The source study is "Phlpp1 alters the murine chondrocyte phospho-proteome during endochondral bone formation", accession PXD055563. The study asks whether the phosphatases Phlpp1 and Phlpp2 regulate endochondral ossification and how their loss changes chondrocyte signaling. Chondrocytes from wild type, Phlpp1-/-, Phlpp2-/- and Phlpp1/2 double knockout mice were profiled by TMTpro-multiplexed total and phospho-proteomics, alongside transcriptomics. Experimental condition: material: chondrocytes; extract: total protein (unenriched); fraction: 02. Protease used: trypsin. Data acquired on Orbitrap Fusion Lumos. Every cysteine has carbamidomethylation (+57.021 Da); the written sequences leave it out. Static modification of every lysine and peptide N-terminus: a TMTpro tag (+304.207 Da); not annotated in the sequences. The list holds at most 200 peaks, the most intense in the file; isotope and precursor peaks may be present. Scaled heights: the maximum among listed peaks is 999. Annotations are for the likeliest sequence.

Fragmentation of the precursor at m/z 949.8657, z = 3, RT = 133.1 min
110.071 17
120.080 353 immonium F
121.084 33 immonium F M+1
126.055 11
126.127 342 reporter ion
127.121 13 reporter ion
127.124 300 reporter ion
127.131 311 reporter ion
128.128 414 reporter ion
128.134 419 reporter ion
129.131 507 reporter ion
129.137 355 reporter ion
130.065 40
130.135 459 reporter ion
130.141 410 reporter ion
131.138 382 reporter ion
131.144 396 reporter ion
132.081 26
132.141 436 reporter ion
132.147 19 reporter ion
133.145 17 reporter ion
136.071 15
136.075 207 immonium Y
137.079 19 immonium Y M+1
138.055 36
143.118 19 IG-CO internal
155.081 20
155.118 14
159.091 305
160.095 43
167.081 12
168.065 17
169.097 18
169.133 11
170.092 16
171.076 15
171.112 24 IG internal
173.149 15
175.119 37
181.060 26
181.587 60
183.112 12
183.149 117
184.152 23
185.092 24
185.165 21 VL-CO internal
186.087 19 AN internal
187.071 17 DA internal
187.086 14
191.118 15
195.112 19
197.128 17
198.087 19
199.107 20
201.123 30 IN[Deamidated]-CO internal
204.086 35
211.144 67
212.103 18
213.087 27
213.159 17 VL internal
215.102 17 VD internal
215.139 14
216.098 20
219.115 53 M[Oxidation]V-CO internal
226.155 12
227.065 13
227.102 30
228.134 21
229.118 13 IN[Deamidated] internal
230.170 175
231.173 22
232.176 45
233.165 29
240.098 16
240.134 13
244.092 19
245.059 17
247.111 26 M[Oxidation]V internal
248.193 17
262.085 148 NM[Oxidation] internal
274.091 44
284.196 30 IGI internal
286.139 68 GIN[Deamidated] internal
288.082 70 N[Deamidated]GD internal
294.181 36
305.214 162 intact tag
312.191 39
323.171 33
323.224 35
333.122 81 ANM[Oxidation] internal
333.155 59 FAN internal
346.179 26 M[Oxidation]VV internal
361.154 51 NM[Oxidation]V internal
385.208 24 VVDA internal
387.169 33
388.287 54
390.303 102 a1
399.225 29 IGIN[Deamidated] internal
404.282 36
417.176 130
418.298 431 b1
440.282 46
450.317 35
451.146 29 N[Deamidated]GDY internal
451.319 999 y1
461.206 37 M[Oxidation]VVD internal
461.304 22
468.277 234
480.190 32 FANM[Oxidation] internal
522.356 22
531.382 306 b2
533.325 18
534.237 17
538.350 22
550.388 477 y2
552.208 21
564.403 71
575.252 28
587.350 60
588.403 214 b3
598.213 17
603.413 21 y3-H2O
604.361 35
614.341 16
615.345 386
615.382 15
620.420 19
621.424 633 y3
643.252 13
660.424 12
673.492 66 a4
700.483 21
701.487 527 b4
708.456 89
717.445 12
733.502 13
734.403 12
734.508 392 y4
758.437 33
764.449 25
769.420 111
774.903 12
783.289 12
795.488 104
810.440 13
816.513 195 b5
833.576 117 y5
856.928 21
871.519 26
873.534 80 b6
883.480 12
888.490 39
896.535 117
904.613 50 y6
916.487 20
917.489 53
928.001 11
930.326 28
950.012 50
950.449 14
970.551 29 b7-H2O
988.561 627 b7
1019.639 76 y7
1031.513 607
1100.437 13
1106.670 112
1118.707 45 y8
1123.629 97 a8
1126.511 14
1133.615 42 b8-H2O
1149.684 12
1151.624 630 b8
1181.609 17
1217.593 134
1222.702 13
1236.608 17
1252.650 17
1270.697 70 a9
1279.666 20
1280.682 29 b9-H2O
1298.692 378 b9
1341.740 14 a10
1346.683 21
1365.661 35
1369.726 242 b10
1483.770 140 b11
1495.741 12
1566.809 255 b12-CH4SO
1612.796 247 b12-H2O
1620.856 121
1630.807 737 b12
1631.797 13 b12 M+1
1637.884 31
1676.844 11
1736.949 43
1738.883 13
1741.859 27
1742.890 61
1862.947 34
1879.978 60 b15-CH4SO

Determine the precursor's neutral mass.
2846.575 Da, found by subtracting 1.00728 from the m/z and multiplying the difference by 3.

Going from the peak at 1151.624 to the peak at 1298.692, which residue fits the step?
Difference 147.068, in line with phenylalanine (F) (residue mass 147.068).

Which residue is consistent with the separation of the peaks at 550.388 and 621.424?
Delta = 71.036; match: alanine (A) (residue mass 71.037).

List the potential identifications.
IIGIN[Deamidated]GDYFANM[Oxidation]VVDAVLAVK
Match probability: 0.99
Not ruled out: none found

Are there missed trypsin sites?
None.

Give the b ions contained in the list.
b1, b2, b3, b4, b5, b6, b7, b8, b9, b10, b11 and b12.